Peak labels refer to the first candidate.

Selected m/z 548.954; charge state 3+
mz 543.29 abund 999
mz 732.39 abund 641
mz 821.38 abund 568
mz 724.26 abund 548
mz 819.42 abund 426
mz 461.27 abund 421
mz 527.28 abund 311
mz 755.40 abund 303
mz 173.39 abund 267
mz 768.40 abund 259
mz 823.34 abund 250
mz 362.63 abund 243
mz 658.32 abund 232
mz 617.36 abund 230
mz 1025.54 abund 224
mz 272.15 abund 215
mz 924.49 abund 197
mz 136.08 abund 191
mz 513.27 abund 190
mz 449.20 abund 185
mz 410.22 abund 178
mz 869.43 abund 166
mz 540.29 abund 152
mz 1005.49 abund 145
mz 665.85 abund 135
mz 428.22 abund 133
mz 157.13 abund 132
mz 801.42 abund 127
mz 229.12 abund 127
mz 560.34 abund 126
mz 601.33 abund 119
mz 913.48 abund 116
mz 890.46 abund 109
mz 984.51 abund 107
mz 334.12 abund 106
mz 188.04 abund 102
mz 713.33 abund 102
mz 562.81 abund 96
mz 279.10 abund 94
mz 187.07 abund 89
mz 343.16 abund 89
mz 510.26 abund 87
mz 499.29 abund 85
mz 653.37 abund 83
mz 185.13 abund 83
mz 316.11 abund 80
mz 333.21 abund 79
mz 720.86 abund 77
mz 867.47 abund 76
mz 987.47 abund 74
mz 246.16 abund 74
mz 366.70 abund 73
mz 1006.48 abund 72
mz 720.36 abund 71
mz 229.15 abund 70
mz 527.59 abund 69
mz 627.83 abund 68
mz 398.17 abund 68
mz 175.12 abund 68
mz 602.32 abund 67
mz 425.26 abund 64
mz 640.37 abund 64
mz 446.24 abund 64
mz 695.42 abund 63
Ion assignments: a_2 (157.13), b_2 (185.13), y_2-NH3 (229.15), y_3 (333.21), internal NEV (343.16), y_8²⁺ (366.70), y_9²⁺ (410.22), b_4 (428.22), y_5 (461.27), a_5 (499.29), b_5-NH3 (510.26), b_5 (527.28), y_6 (560.34), y_7 (617.36), b_6 (640.37), y_8 (732.39), b_7 (755.40), y_9-H2O (801.42), y_9 (819.42), y_10 (890.46), y_11-H2O (987.47), y_11 (1005.49)
First choice: LANEVLDASN[+0.9840]GVGASVK
Confidence: confident, 99%
Modifications: deamidation on N10 | Molecular formula: C69H117N19O27 | Explained intensity: 36% | Cleavages seen: 11 of 16 | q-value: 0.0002 | Source protein: Small ribosomal subunit protein uS7 (rpsG, A0A0D8FWS8) | Residues: 120-136 | Protein's organism: Ferrimicrobium acidiphilum | Observed mass: 1643.840 Da

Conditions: Sample organism: Ferrimicrobium acidiphilum DSM 19497. The sample: run type: fraction series; strain: DSM 19497; material: cells; fraction: basic reverse phase fraction 06. Protein digestion was performed with trypsin. These are HCD spectra acquired on Orbitrap Fusion.